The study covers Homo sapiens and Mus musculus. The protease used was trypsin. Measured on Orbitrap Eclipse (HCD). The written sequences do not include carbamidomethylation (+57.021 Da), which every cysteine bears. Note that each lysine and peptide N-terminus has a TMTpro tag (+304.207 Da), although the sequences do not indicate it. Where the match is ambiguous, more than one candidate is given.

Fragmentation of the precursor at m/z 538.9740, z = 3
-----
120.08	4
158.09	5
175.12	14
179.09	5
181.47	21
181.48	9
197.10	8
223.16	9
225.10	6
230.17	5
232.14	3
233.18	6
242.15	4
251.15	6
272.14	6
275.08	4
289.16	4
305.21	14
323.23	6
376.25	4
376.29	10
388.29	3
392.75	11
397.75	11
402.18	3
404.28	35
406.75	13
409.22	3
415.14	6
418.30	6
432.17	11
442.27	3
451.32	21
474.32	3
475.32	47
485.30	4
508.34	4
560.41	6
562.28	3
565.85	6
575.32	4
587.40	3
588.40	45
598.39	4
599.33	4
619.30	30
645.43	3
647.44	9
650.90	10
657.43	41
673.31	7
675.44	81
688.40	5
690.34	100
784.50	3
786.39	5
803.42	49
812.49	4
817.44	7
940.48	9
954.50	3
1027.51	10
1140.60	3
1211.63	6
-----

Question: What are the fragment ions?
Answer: 175.12 -> y(1) | 289.16 -> y(2) | 225.10 -> y(3)++ | 562.28 -> y(4) | 619.30 -> y(5) | 690.34 -> y(6) | 803.42 -> y(7) | 940.48 -> y(8) | 1027.51 -> y(9) | 1140.60 -> y(10) | 1211.63 -> y(11) | 404.28 -> b(1) | 475.32 -> b(2) | 588.40 -> b(3) | 675.44 -> b(4) | 812.49 -> b(5) | 406.75 -> b(5)++ | 158.09 -> y(1)-NH3 | 272.14 -> y(2)-NH3 | 432.17 -> y(3)-NH3 | 673.31 -> y(6)-NH3 | 786.39 -> y(7)-NH3 | 657.43 -> b(4)-H2O | 397.75 -> b(5)-H2O++ | 376.29 -> a(1) | 560.41 -> a(3) | 647.44 -> a(4) | 784.50 -> a(5) | 223.16 -> int. HI-CO | 242.15 -> int. IAG | 251.15 -> int. HI | 275.08 -> int. CN | 402.18 -> int. AGLC | 409.22 -> int. ALSH | 305.21 -> tag ion

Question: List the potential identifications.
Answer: VALSHIAGLCNR
Certainty: 99%
Runners-up: none in contention

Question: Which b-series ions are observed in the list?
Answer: b1, b2, b3, b4 and b5.

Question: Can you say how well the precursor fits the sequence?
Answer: The computed m/z is 538.9738; the error is therefore +0.3 ppm.

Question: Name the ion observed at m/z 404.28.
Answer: The ion b(1) accounts for m/z 404.28: the first residue (V), charge 1+.

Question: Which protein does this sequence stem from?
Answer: Sodium/potassium-transporting ATPase subunit alpha-3 (ATP1A3, P13637, Homo sapiens), residues 409 to 420; number of other genes with the same peptide: 1.